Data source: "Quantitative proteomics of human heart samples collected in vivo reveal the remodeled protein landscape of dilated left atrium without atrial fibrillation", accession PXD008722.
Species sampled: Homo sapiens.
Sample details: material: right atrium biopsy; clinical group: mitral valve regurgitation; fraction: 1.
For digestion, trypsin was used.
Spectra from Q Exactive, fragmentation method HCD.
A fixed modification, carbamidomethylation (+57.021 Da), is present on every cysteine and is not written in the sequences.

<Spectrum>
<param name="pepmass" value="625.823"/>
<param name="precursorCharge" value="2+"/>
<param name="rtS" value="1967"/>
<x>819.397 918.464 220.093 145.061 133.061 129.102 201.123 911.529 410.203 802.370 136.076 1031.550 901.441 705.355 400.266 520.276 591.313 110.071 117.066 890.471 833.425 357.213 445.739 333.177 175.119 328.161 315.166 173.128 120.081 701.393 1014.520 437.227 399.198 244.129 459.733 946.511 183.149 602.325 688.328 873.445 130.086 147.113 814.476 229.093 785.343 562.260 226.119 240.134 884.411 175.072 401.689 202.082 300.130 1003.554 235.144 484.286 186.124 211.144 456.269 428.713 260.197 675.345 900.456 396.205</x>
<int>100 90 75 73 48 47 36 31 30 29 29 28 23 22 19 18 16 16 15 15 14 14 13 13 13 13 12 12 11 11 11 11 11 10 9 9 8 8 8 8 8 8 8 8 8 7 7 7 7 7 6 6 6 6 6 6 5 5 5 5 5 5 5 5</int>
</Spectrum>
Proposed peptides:
1) KDLYANNVLSGG - 99%
Elemental formula: C54H87N15O19
Share of listed intensity explained: 71%
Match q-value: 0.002
Termini: one end was not made by the enzyme
Assigned peaks:
117.066: internal SG-CO
133.061: y(2)
136.076: imm Y
145.061: internal SG
173.128: internal LS-CO
201.123: internal LS
202.082: y(3)-H2O
220.093: y(3)
226.119: b(2)-H2O
229.093: internal NN
244.129: b(2)
300.130: internal ANN
315.166: y(4)-H2O
328.161: internal NNV
333.177: y(4)
357.213: b(3)
399.198: internal ANNV
401.689: b(7)-NH3^2
410.203: b(7)^2
459.733: b(8)^2
520.276: b(4)
591.313: b(5)
688.328: b(6)-NH3
705.355: b(6)
802.370: b(7)-NH3
819.397: b(7)
890.471: a(8)
900.456: b(8)-H2O
901.441: b(8)-NH3
918.464: b(8)
1003.554: a(9)
1014.520: b(9)-NH3
1031.550: b(9)